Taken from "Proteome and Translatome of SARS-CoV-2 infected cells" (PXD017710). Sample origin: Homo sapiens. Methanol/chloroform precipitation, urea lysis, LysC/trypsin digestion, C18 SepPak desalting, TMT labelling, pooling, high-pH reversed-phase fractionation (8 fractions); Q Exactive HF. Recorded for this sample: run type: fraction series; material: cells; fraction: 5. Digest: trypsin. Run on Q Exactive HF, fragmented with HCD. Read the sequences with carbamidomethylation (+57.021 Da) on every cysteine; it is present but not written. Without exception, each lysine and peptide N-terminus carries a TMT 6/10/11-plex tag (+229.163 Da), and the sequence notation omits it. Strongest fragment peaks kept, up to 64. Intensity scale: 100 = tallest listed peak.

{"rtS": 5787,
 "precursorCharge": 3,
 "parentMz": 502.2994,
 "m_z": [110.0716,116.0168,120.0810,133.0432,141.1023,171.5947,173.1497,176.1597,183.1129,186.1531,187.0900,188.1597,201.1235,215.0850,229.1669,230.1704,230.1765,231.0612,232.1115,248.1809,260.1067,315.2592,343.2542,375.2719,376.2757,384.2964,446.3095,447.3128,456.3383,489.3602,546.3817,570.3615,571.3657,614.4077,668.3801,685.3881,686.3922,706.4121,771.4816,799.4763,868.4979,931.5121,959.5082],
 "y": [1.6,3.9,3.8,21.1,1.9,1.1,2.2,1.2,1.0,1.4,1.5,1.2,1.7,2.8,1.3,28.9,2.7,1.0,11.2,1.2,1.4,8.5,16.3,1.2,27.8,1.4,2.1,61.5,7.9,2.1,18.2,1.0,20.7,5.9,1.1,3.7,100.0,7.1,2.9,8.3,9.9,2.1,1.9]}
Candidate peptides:
- ILDDICVAK (secure)
PTMs: only the fixed ones; Calculated monoisotopic mass: 1503.8736 Da; Intensity explained: 86%; Backbone bonds with an ion: 8 of 8; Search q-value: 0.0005; Source protein: Lysine--tRNA ligase (KARS1, Q15046); Organism: Homo sapiens; Residues the ladder does not order: none
Labelled peaks:
y1 376.2757
y2 447.3128
y3 546.3817
y4 706.4121
b1 343.2542
b2 456.3383
b3 571.3657
b4 686.3922
b5 799.4763
b6 959.5082
b4-H2O 668.3801
a1 315.2592
a5 771.4816
a6 931.5121
DD internal 231.0612
CV-CO internal 232.1115
CV internal 260.1067
immonium C(cam) 133.0432
tag ion 230.1704